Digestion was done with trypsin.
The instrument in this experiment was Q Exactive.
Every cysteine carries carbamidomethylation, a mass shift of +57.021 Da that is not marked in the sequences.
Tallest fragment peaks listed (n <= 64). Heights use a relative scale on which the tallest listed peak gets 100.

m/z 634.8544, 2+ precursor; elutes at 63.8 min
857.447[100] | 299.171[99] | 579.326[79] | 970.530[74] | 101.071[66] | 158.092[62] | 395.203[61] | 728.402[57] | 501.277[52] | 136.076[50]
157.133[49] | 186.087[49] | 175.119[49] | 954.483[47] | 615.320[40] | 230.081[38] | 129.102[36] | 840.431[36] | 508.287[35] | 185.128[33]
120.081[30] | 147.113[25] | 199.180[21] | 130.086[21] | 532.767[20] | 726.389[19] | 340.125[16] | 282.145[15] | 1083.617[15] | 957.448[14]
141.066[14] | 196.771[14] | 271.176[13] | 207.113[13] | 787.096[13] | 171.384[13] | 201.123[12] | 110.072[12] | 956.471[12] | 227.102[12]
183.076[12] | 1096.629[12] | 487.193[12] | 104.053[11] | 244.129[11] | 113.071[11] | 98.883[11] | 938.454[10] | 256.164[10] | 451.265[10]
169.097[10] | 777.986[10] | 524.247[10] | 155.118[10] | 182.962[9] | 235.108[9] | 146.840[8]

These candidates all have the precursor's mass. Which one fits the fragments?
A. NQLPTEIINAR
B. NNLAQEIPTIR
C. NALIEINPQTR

C: NALIEINPQTR. Matches among the b and y ions: 1 for A, 1 for B and 9 for C.

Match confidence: firm
Annotation:
* 175.119 = y1+
* 501.277 = y4+
* 615.320 = y5+
* 728.402 = y6+
* 857.447 = y7+
* 970.530 = y8+
* 1083.617 = y9+
* 186.087 = b2+
* 299.171 = b3+
* 282.145 = b3-NH3+
* 158.092 = a2+
* 271.176 = a3+
* 157.133 = internal-AL-CO
* 185.128 = internal-AL
* 101.071 = imm. Q